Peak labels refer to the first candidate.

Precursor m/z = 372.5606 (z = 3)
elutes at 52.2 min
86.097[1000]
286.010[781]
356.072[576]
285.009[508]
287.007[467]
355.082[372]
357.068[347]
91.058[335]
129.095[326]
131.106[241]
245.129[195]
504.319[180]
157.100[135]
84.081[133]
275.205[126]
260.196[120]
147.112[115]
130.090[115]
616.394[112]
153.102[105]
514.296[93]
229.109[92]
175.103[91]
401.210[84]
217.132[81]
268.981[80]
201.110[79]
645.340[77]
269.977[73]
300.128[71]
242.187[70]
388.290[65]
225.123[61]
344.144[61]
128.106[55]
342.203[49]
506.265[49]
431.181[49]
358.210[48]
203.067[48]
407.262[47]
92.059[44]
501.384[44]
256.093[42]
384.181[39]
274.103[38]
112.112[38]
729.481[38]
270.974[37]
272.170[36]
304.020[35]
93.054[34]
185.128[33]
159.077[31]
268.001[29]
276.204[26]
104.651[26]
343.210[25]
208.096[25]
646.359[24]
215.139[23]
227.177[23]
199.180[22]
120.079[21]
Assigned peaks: y1 at 147.11, y2 at 275.21, y3 at 388.29, y4 at 501.38, y5 at 616.39, y6 at 729.48, b2 at 185.13, imm. K-17 at 84.08, imm. L/I at 86.10
Peptide call: IASDLDIIKK
Assignment confidence: confident
Mods: none
Chemical formula: C50H90N12O16
Calculated monoisotopic mass: 1114.6598 Da
Error: +0.2 ppm
Intensity explained: 20%
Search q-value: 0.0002
Observed mass: 1114.660 Da
Residues the ladder does not order: I1-A2, S3-D4

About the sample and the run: Sample: Streptococcus pneumoniae TIGR4. Sample details: strain: TIGR4; material: purified 70S ribosome; extract: in-gel trypsin digest, three gel slices. Proteins were proteolysed with trypsin. Data were collected on Q Exactive HF.